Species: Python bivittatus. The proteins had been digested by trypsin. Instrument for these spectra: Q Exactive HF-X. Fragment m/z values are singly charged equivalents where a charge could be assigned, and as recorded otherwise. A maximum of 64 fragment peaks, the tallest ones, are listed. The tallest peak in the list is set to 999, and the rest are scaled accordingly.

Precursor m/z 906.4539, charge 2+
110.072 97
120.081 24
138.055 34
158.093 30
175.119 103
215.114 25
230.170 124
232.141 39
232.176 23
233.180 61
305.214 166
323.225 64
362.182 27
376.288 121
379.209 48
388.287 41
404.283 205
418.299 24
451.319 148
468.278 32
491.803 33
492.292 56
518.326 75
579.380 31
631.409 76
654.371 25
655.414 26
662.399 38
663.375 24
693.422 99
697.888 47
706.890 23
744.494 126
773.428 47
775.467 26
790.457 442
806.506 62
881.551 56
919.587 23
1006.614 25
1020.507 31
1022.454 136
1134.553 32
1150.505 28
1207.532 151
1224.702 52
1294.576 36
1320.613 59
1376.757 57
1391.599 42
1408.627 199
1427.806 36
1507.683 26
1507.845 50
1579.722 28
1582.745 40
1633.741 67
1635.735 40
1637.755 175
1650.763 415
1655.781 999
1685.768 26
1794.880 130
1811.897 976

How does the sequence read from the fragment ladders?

For the precursor at m/z 906.4539 in charge state 2+, the neutral mass is 1810.893 Da.

y series from the C-terminal end, starting value H2O + H+ (19.018):
y1 175.119: +156.101 = R
y2 232.141: +57.022 = G
y3 379.209: +147.068 = F
y4 492.292: +113.083 = L/I
y6 662.399: +170.107 = possibly A + V, or G + L/I
y7 790.457: +128.058 = Q
y9 1020.507: +230.050 = possibly D + D
y10 1134.553: +114.046 = N
y11 1294.576: +160.023 = C(+57.02)
y12 1408.627: +114.051 = N
Last y ion to whole peptide (MH+): 403.27 = V with the terminal +304.21

b ions: N-terminus first, starting mass one proton (1.007):
b1 404.283: +403.276 = V with the terminal +304.21
b2 518.326: +114.043 = N
b ion 1022.454: +504.128 = a gap (residues unknown)
b ion 1150.505: +128.051 = Q
b ion 1207.532: +57.027 = G
b ion 1320.613: +113.081 = L/I

Together the steps give [TMTpro]-VNC[Carbamidomethyl]N[230.050 Da]QGLLFGR, with each open stretch written as its mass. L = Leu or Ile.

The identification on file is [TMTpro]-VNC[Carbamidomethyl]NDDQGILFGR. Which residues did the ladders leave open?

230.050: DD, 230.054 by calculation
Calculated mass 1810.896 Da; observed 1810.893 Da.

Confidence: 0.99
Interpreted peaks: imm(F) = 120.081 | y1-NH3 = 158.093 | y1 = 175.119 | y2-NH3 = 215.114 | y2 = 232.141 | tag ion = 305.214 | y3-NH3 = 362.182 | a1 = 376.288 | y3 = 379.209 | b1 = 404.283 | y4 = 492.292 | b2 = 518.326 | y6 = 662.399 | y7-NH3 = 773.428 | y7 = 790.457 | y9 = 1020.507 | b6 = 1022.454 | y10 = 1134.553 | b7 = 1150.505 | b8 = 1207.532 | y11 = 1294.576 | b9 = 1320.613 | y12-NH3 = 1391.599 | y12 = 1408.627 | prec = 1811.897